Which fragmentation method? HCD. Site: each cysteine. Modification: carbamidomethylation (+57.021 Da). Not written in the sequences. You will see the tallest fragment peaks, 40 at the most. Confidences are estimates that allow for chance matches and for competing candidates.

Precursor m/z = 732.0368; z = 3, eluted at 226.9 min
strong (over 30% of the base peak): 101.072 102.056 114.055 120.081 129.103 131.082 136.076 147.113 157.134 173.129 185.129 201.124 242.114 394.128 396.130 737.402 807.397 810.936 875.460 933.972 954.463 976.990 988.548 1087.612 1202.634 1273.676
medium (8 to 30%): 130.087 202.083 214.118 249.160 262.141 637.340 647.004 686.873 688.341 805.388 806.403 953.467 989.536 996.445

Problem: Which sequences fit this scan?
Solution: (ac)-AQSNMFTVADVLSQDELRK - very strong

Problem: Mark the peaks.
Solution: 147.11: y1 +K, 875.46: y7, 988.55: y8 +L, 1087.61: y9 +V, 1202.63: y10 +D, 1273.68: y11 +A, 637.34: y11++, 686.87: y12++ +V, 737.40: y13++ +T, 810.94: y14++ +F, 976.99: y17++ +SNM, 114.06: b1 +(ac)-A, 242.11: b2 +Q, 129.10: y1-H2O, 130.09: y1-NH3, 214.12: a2, 173.13: internal TV-CO, 201.12: internal TV, 202.08: internal SN, 101.07: immonium Q, 102.06: immonium E, 120.08: immonium F

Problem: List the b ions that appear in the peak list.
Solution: b1 and b2.

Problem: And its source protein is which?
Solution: Centriole and centriolar satellite protein OFD1 (OFD1, O75665), residues 3 to 21.

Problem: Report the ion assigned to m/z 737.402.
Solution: What appears at m/z 737.402 is y13++, namely the last 13 residues (TVADVLSQDELRK), charge 2+.

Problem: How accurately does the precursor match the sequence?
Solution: The error is +6.8 ppm, given a calculated m/z of 732.0318.